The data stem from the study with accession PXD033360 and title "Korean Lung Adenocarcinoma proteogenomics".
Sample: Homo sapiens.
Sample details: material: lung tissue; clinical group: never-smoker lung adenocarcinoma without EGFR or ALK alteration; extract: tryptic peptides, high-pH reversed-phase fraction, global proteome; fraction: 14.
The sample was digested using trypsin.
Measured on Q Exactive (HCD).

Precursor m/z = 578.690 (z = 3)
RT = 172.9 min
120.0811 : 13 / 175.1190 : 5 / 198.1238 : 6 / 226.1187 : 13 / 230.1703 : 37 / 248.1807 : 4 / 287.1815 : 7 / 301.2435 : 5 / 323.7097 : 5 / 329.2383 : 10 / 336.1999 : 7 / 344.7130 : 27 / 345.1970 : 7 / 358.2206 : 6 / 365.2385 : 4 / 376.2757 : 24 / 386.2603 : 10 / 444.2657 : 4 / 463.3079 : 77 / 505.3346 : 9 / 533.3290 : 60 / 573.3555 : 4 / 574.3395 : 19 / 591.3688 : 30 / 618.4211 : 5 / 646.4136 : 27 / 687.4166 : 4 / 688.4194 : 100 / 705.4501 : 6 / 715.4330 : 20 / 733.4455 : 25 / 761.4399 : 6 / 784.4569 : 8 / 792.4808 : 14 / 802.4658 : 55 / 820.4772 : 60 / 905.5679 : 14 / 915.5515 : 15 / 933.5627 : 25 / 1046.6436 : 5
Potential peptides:
#1 [TMT6plex]-VGFLSSLLPQSK[TMT6plex], 0.99
Mods: a TMT 6/10/11-plex tag on the N-terminus and a TMT 6/10/11-plex tag on K12
Bond coverage: 11 of 11
Protein's organism: Homo sapiens
Precursor neutral mass: 1733.048 Da
Marked peaks:
120.0811 : 13 <immonium F> / 175.1190 : 5 <n/a> / 198.1238 : 6 <PQ-CO internal> / 226.1187 : 13 <PQ internal> / 230.1703 : 37 <intact tag> / 248.1807 : 4 <n/a> / 287.1815 : 7 <y3-H2O(2+)> / 301.2435 : 5 <a1> / 323.7097 : 5 <n/a> / 329.2383 : 10 <b1> / 336.1999 : 7 <y4-NH3(2+)> / 344.7130 : 27 <y4(2+)> / 345.1970 : 7 <n/a> / 358.2206 : 6 <n/a> / 365.2385 : 4 <n/a> / 376.2757 : 24 <y1> / 386.2603 : 10 <b2> / 444.2657 : 4 <n/a> / 463.3079 : 77 <y2> / 505.3346 : 9 <a3> / 533.3290 : 60 <b3> / 573.3555 : 4 <y3-H2O> / 574.3395 : 19 <y3-NH3> / 591.3688 : 30 <y3> / 618.4211 : 5 <a4> / 646.4136 : 27 <b4> / 687.4166 : 4 <n/a> / 688.4194 : 100 <y4> / 705.4501 : 6 <a5> / 715.4330 : 20 <b5-H2O> / 733.4455 : 25 <b5> / 761.4399 : 6 <n/a> / 784.4569 : 8 <n/a> / 792.4808 : 14 <a6> / 802.4658 : 55 <b6-H2O> / 820.4772 : 60 <b6> / 905.5679 : 14 <a7> / 915.5515 : 15 <b7-H2O> / 933.5627 : 25 <b7> / 1046.6436 : 5 <b8>